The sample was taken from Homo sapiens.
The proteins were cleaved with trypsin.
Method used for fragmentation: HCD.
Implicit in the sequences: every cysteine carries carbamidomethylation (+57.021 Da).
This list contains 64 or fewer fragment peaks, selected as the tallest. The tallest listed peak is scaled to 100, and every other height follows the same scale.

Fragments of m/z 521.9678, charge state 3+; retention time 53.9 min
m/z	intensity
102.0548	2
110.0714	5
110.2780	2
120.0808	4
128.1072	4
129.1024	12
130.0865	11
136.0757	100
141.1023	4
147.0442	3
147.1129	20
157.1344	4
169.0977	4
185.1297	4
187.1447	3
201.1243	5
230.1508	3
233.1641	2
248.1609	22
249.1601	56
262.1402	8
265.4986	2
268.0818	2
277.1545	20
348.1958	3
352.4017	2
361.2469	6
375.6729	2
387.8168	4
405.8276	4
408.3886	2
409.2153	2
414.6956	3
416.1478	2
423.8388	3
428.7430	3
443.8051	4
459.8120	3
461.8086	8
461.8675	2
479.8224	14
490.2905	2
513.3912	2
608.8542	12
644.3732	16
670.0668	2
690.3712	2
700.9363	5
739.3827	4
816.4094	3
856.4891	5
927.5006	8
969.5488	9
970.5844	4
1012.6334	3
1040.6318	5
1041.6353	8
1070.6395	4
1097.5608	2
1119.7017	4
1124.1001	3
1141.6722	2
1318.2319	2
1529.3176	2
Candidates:
1) YLAPFLRNVELTK: confident, 99%
Mods: none; Error: -0.3 ppm; Share of listed intensity explained: 63%; Measured neutral mass: 1562.882 Da; Order not fixed by the main ion series: Y1-L2, P4-V9
Fragment assignments: y1 = 147.1129, y2 = 248.1609, y3 = 361.2469, y4 = 490.2905, y10(2+) = 608.8542, y11(2+) = 644.3732, b2 = 277.1545, b3 = 348.1958, y1-18 = 129.1024, y1-17 = 130.0865, y2-18 = 230.1508, a2 = 249.1601, int. AP-28 = 141.1023, int. LA-28 = 157.1344, int. AP = 169.0977, int. LA = 185.1297, immonium E = 102.0548, immonium F = 120.0808, immonium Y = 136.0757